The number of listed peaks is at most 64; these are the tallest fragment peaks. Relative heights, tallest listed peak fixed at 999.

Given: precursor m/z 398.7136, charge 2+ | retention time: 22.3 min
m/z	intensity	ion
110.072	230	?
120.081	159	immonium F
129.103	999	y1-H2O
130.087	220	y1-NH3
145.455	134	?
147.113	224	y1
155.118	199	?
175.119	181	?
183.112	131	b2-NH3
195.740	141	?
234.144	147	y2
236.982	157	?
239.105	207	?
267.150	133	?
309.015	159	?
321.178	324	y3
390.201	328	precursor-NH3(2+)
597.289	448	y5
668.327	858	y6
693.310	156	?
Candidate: KAFESSK
Posterior probability: 99%
Explained intensity: 69%
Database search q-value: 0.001
Residues the ladder does not order: F3-E4

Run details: The protease used was trypsin. Run on Q Exactive, fragmented with HCD.